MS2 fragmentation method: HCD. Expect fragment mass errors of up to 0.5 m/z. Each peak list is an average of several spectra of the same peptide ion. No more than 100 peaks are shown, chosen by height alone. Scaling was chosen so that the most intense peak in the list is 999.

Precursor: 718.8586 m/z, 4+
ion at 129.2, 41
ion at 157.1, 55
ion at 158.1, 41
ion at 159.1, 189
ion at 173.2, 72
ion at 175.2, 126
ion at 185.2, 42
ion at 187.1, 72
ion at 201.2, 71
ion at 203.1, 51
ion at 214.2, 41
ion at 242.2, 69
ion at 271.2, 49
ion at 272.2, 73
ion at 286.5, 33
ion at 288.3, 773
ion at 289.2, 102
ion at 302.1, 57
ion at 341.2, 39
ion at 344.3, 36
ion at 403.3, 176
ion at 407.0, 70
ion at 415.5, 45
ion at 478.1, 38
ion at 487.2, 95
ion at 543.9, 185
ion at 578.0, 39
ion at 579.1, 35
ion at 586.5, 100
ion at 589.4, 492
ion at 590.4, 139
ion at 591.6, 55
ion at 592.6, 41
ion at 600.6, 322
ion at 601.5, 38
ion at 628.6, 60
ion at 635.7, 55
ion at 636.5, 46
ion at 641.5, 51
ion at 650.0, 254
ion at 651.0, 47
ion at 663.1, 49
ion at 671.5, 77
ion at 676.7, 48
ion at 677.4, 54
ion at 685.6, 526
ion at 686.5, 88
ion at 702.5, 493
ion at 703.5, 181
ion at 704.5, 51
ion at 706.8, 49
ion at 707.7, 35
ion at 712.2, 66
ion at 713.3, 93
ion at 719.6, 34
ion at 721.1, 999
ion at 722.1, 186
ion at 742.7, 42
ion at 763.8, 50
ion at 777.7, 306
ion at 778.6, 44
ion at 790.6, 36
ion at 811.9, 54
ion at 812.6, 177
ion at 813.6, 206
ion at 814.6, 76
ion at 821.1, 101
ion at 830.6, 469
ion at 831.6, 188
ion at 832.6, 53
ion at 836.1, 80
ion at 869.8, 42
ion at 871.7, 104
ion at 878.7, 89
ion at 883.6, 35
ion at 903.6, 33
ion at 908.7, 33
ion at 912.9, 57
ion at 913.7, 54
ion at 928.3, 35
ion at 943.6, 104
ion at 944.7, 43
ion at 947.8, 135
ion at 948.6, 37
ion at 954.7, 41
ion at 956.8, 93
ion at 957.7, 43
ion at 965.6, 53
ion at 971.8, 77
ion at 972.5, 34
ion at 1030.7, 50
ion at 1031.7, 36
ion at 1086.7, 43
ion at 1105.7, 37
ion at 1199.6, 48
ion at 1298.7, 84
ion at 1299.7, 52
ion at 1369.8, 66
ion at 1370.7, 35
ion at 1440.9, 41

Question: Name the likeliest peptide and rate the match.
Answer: GGAWDPHNHNLVAAISDSSLQLWDLR
P(correct): 0.99
Lower-ranked matches: none

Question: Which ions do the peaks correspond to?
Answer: 721.1 b14++; 288.3 y2; 685.6 b13++; 702.5 y5; 589.4 y4; 830.6 y6; 600.6 b11++; 777.7 b15++; 650.0 b12++; 813.6 y6-NH3; 159.1 W immonium; 831.6 y6 M+1; 543.9 b10++; 703.5 y5 M+1; 403.3 y3; 590.4 y4 M+1; 175.2 y1; 943.6 y7; 821.1 b16++; 487.2 b5; 956.8 b19-H2O++; 878.7 b17++; 1298.7 b12; 814.6 y6-NH3 M+1; 1369.8 b13; 965.6 b19++; 1299.7 b12 M+1; 1030.7 y8; 271.2 y2-NH3; 1199.6 b11; 944.7 y7 M+1; 1031.7 y8 M+1; 344.3 a4; 1370.7 b13 M+1